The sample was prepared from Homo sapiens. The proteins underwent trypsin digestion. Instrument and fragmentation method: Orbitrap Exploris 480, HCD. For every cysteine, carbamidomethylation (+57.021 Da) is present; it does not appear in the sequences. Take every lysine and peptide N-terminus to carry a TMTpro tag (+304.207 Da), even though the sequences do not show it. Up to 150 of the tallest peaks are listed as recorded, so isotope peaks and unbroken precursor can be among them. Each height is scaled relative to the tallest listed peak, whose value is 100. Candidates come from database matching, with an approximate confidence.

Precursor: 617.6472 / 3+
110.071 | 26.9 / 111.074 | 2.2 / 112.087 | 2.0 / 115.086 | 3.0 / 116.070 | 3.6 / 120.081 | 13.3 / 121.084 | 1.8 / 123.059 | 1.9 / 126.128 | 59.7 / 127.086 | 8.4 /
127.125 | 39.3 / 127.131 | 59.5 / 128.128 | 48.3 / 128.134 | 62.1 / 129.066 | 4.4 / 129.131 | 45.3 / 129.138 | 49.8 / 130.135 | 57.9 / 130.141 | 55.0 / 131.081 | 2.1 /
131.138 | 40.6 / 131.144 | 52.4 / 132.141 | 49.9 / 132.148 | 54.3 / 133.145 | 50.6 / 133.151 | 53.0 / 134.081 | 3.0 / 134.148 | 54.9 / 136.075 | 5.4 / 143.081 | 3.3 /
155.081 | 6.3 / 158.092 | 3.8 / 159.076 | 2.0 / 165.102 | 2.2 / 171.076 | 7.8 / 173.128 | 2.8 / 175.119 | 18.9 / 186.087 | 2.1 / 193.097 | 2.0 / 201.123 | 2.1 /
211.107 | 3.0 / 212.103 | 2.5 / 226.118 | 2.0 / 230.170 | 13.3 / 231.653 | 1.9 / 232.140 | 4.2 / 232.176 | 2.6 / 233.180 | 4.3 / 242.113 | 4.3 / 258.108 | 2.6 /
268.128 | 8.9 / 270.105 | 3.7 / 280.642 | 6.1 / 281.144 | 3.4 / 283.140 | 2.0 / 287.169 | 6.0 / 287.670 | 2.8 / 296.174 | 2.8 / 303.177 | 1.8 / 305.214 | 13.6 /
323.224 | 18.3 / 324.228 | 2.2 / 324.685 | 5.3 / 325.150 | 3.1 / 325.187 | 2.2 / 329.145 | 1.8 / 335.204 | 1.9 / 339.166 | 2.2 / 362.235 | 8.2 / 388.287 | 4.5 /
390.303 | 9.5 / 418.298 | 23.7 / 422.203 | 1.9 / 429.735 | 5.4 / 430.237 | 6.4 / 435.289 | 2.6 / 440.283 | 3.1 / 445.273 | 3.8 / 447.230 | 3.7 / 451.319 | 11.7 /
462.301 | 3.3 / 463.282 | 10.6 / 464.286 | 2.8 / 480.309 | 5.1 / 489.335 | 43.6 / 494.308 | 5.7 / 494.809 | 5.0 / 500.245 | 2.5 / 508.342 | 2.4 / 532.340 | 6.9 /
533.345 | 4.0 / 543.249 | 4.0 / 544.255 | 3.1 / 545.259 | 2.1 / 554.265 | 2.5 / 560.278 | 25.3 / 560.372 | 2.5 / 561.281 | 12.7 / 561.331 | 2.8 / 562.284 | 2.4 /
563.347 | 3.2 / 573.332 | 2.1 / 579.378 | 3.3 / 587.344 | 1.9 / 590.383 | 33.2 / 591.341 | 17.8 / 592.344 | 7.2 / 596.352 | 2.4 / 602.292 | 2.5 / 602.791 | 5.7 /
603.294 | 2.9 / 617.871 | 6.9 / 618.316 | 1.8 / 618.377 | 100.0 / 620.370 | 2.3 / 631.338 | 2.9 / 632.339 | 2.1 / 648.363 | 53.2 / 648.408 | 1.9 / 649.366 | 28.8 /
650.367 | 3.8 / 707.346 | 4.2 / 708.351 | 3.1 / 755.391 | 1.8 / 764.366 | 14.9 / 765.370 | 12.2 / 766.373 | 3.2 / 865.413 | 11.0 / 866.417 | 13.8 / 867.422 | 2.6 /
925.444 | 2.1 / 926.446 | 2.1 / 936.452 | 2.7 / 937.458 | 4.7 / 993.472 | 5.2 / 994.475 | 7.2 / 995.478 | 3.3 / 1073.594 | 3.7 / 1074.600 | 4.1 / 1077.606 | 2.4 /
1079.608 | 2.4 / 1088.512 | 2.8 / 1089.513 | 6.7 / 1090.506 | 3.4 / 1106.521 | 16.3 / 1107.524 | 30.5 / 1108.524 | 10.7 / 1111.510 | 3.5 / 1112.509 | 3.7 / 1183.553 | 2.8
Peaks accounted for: 112.087 imm R-NH3, 120.081 imm F, 121.084 imm F isotope, 126.128 reporter, 127.125 reporter, 127.131 reporter, 128.128 reporter, 128.134 reporter, 129.131 reporter, 129.138 reporter, 130.135 reporter, 130.141 reporter, 131.138 reporter, 131.144 reporter, 132.141 reporter, 132.148 reporter, 133.145 reporter, 133.151 reporter, 134.148 reporter, 158.092 y1-NH3, 175.119 y1, 232.140 y2, 242.113 internal P(+15.99)GA, 258.108 internal P(+15.99)GS, 268.128 internal GPP(+15.99), 280.642 y6²⁺, 281.144 y6²⁺ isotope, 283.140 internal QGP, 303.177 y3, 305.214 intact tag, 325.150 internal GPP(+15.99)G, 329.145 internal P(+15.99)GSA, 339.166 internal PP(+15.99)GA, 362.235 b1, 435.289 a2, 445.273 b2-H2O, 447.230 y5, 463.282 b2, 464.286 b2 isotope, 543.249 y6-NH3, 560.278 y6, 561.281 y6 isotope, 562.284 y6 2nd isotope, 563.347 a3, 573.332 b3-H2O, 591.341 b3, 592.344 b3 isotope, 602.292 y13²⁺, 620.370 a4, 631.338 b4-NH3, 632.339 b4-NH3 isotope, 648.363 b4, 649.366 b4 isotope, 650.367 b4 2nd isotope, 707.346 y7, 708.351 y7 isotope, 764.366 y8, 765.370 y8 isotope, 766.373 y8 2nd isotope, 865.413 y9, 936.452 y10, 993.472 y11, 1088.512 y12-H2O, 1106.521 y12
Likeliest peptide: GTQGPP(+15.99)GATGFP(+15.99)GSAGR, 0.90
Modifications: oxidation on P6 and oxidation on P12; Formula: C72[13C]7H124N22[15N]2O27; Calculated monoisotopic mass: 1849.9243 Da; From protein: Collagen alpha-2(V) chain (COL5A2, P05997); Protein's organism: Homo sapiens; Observed mass: 1849.920 Da; Residues the ladder does not order: G13-S14